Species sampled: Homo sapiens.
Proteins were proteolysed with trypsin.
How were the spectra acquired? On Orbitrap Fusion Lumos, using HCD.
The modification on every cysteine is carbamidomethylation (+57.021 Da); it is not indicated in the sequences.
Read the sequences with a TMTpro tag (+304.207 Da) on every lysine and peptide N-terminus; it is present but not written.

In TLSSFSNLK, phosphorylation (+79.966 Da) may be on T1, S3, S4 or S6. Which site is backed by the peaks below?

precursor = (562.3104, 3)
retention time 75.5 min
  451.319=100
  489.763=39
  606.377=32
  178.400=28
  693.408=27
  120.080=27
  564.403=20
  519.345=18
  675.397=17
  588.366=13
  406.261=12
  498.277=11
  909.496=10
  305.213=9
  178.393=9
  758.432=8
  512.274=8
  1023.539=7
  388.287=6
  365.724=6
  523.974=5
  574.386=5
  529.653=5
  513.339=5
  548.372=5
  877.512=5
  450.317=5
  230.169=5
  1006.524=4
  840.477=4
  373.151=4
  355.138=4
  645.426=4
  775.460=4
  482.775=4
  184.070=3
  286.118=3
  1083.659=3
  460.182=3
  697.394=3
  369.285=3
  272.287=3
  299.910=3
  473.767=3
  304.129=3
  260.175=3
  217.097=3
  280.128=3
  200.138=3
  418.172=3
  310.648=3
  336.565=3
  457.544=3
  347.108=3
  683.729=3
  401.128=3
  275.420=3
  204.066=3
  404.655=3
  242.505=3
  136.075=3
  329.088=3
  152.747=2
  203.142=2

Fits S6, not S4: b4 at 693.408 and b5 at 840.477. Putting the modification on S6 matches b3 at 606.377, b4 at 693.408 and b5 at 840.477; putting it on S3 does not. The assignment to S6 agrees with b2 at 519.345, b3 at 606.377 and b4 at 693.408, while the assignment to T1 does not. S6 is the modified position, so the peptide reads TLSSFS[Phospho]NLK.

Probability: 0.99
Labelled peaks: y1 at 451.319; y2 at 564.403; b1 at 406.261; b2 at 519.345; b3 at 606.377; b4 at 693.408; b5 at 840.477; b3-H2O at 588.366; b4-H2O at 675.397; b6-H3PO4 at 909.496; b7-H3PO4 at 1023.539; prec-H3PO4³⁺ at 529.653; Imm-F at 120.080; tag ion at 305.213